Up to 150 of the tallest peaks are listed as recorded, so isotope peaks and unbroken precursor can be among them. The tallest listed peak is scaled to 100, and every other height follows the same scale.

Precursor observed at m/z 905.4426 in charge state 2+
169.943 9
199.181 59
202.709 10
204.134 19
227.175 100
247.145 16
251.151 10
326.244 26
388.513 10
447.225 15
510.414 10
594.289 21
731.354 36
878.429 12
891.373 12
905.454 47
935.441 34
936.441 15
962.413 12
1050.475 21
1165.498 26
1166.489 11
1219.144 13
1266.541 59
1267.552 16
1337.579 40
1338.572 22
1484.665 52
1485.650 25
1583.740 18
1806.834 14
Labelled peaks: y2 +GK = 204.134, y5 +AGD = 447.225, y6 +F = 594.289, y7 +H = 731.354, y8 +F = 878.429, y9 +G = 935.441, y10 +D = 1050.475, y11 +D = 1165.498, y12 +T = 1266.541, y13 +A = 1337.579, y14 +F = 1484.665, y15 +V = 1583.740, b2 +LL = 227.175, b3 +V = 326.244, a2 = 199.181, parent++ = 905.454, int. VF = 247.145, y9 13C = 936.441, y12 13C = 1267.552, y13 13C = 1338.572
Putative IDs:
  LLVFATDDGFHFAGDGK (prob. 99%)
Mods: none | Elemental formula: C84H120N20O25 | Error: -1.5 ppm | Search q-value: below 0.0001 | From protein: Integrin beta-2 (Itgb2, P11835) | Taxon: Mus musculus | Precursor neutral mass: 1808.871 Da | Residues the ladder does not order: A13-D15, G16-K17

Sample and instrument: The sample was obtained from Mus musculus. The protein sample was treated with trypsin for digestion. Instrument used: Orbitrap Exploris 480. Fragmentation used: HCD.